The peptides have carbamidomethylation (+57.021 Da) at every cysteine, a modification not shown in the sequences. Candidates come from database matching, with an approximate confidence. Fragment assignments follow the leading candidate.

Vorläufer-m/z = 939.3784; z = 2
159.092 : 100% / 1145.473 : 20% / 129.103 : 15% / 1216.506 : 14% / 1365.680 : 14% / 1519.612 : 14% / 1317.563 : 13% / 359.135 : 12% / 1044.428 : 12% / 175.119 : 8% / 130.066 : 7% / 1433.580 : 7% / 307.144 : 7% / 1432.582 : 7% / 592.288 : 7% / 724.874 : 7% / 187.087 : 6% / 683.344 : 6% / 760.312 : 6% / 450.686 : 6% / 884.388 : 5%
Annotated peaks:
| m/z | ion |
|---|---|
| 307.144 | y2 +CK |
| 592.288 | y4 +RE |
| 884.388 | y6 +YE |
| 1044.428 | y7 +C |
| 1145.473 | y8 +T |
| 1216.506 | y9 +A |
| 1317.563 | y10 +T |
| 1432.582 | y11 +D |
| 1519.612 | y12 +S |
| 760.312 | y12^2 |
| 359.135 | b3 +DGW |
| 129.103 | y1-H2O |
| 159.092 | imm(W) |
| 1433.580 | y11 iso1 |
Best hit: DGWSDTATCYERECK (very strong, 99%)
Modified residues: only the fixed ones
Molecular formula: C76H112N22O30S2
Monoisotopic mass: 1876.7356 Da
Share of listed intensity explained: 81%
Backbone bonds with an ion: 9 of 14
Organism: Equus caballus

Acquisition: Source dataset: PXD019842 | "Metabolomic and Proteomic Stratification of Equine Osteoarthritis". This sample is of Equus caballus origin. The sample: material: synovial fluid; extract: ProteoMiner depleted. Digestion of the proteins employed trypsin. The spectra were recorded on Q Exactive.